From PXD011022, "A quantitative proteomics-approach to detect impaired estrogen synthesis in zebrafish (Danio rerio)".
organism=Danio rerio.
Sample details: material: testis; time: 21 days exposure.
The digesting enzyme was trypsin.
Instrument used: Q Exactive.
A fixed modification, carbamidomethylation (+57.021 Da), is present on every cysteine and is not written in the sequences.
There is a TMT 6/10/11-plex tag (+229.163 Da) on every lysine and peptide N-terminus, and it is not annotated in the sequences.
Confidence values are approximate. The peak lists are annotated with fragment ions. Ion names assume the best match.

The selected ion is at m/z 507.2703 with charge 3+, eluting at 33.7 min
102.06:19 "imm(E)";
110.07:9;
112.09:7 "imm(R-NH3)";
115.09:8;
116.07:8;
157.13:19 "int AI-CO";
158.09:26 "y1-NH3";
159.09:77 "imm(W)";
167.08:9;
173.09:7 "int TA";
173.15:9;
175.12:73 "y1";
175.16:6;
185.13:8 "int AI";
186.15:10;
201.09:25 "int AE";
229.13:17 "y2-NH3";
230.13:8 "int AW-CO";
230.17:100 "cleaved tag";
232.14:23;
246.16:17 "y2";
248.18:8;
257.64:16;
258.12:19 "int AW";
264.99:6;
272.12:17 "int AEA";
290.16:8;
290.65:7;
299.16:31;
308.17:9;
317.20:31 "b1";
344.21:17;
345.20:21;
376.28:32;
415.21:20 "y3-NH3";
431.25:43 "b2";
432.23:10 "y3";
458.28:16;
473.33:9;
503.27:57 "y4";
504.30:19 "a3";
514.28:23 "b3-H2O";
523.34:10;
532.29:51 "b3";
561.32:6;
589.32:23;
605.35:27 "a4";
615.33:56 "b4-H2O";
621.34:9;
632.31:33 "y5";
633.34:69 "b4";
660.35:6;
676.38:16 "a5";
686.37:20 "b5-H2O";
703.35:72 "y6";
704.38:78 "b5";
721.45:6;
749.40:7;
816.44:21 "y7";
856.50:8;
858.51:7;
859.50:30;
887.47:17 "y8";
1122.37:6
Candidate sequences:
- SNTTAIAEAWAR (0.99)
Elemental formula: C63[13C]4H107N18[15N]O21 | Calculated mass: 1518.7993 Da | Precursor error: -6.8 ppm | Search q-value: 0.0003 | Measured neutral mass: 1518.789 Da | Order not fixed by the main ion series: none